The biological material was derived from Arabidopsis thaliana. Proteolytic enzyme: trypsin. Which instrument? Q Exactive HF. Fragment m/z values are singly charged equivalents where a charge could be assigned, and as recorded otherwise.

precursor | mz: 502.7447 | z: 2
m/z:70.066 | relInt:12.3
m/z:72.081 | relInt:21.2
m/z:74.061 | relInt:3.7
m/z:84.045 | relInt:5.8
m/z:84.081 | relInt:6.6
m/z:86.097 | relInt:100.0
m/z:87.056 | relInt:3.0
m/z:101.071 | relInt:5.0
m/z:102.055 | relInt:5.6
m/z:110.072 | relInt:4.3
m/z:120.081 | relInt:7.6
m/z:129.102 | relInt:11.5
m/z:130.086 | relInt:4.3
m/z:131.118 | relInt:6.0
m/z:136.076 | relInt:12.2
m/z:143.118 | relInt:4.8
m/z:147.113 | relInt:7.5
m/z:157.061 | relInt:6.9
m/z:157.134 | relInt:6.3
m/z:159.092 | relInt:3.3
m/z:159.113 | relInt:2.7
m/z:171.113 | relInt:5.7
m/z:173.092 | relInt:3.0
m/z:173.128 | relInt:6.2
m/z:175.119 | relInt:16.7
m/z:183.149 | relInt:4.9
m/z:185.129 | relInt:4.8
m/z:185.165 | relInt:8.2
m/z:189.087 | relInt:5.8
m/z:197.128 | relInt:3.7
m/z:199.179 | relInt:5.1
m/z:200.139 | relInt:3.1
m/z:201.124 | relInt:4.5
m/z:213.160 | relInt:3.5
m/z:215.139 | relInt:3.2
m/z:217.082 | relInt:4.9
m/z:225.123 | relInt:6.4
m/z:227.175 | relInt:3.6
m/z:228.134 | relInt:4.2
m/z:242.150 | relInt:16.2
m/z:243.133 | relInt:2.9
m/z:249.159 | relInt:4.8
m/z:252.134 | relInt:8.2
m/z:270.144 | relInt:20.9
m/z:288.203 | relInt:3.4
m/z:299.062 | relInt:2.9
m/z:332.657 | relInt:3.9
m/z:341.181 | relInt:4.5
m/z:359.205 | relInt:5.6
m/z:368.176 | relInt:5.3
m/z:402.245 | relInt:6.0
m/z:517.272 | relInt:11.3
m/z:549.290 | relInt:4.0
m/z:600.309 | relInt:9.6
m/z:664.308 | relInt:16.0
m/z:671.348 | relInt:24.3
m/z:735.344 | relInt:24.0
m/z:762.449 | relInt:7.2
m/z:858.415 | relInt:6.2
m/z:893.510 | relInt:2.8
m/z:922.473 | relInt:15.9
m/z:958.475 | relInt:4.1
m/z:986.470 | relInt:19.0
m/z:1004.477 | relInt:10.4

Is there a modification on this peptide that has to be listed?
Yes, the peptide carries formylation on the N-terminus and oxidation on M4.

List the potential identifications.
(+27.99)-QLAM(+15.99)DNIR (prob. 90%)

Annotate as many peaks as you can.
y1 175.119, y2 288.203, y3 402.245, y4 517.272, y5 664.308, y5^2 332.657, y6 735.344, y6^2 368.176, b1 157.061, b2 270.144, b3 341.181, y5-CH4SO 600.309, y6-CH4SO 671.348, b2-H2O 252.134, a2 242.150, precursor 1004.477, int(LA-CO) 157.134, int(LA) 185.129, int(NI-CO) 200.139, int(NI) 228.134, immonium Q-NH3 84.045, immonium L/I 86.097, immonium N 87.056, immonium Q 101.071

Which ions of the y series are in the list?
y1, y2, y3, y4, y5 and y6.

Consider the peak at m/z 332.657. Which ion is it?
The signal at m/z 332.657 corresponds to y5^2, namely the last 5 residues (MDNIR), charge 2+.

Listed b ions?
b1, b2 and b3.

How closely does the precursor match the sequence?
Theoretical m/z = 502.7451, thus error = -0.8 ppm.